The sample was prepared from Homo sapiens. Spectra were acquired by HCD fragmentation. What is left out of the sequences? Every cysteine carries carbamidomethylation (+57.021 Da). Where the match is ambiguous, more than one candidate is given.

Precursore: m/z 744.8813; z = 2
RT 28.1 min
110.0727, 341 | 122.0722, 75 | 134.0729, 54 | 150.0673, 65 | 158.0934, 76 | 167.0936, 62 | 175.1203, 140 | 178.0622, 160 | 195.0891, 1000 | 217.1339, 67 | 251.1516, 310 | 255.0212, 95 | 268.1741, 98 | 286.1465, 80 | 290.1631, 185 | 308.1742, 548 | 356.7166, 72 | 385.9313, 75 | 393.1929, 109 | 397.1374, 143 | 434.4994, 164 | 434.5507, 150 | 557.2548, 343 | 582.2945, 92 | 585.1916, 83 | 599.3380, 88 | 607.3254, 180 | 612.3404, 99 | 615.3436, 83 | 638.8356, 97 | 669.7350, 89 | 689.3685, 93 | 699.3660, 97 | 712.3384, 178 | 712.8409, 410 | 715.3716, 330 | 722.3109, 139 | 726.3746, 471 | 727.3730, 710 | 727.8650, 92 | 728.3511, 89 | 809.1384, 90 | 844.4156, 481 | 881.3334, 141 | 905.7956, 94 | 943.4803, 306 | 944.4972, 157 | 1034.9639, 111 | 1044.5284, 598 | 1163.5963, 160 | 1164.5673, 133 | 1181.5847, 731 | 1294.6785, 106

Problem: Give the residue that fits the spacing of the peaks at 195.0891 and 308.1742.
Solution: The match is leucine or isoleucine (L/I): gap 113.0851, residue mass 113.0841.

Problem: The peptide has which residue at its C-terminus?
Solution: Arginine [R].

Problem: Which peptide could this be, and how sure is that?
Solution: GHLHTVEFHQQR
Match confidence: 99%

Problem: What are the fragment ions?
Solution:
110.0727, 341 [immonium H] | 122.0722, 75 [unknown] | 134.0729, 54 [unknown] | 150.0673, 65 [unknown] | 158.0934, 76 [y1-NH3] | 167.0936, 62 [a2] | 175.1203, 140 [y1] | 178.0622, 160 [unknown] | 195.0891, 1000 [b2] | 217.1339, 67 [unknown] | 251.1516, 310 [internal-HL] | 255.0212, 95 [unknown] | 268.1741, 98 [unknown] | 286.1465, 80 [unknown] | 290.1631, 185 [b3-H2O] | 308.1742, 548 [b3] | 356.7166, 72 [unknown] | 385.9313, 75 [unknown] | 393.1929, 109 [unknown] | 397.1374, 143 [unknown] | 434.4994, 164 [unknown] | 434.5507, 150 [unknown] | 557.2548, 343 [unknown] | 582.2945, 92 [y9-H2O 2+] | 585.1916, 83 [unknown] | 599.3380, 88 [unknown] | 607.3254, 180 [unknown] | 612.3404, 99 [unknown] | 615.3436, 83 [unknown] | 638.8356, 97 [y10-H2O 2+] | 669.7350, 89 [unknown] | 689.3685, 93 [unknown] | 699.3660, 97 [unknown] | 712.3384, 178 [unknown] | 712.8409, 410 [unknown] | 715.3716, 330 [y5] | 722.3109, 139 [unknown] | 726.3746, 471 [unknown] | 727.3730, 710 [unknown] | 727.8650, 92 [unknown] | 728.3511, 89 [unknown] | 809.1384, 90 [unknown] | 844.4156, 481 [y6] | 881.3334, 141 [unknown] | 905.7956, 94 [unknown] | 943.4803, 306 [y7] | 944.4972, 157 [unknown] | 1034.9639, 111 [unknown] | 1044.5284, 598 [y8] | 1163.5963, 160 [unknown] | 1164.5673, 133 [y9-NH3] | 1181.5847, 731 [y9] | 1294.6785, 106 [y10]

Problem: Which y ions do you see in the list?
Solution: y1, y5, y6, y7, y8, y9 and y10.

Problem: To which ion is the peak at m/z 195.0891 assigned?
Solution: The ion at m/z 195.0891 is b2, corresponding to the first 2 residues (GH), charge 1+.

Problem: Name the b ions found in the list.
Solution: b2 and b3.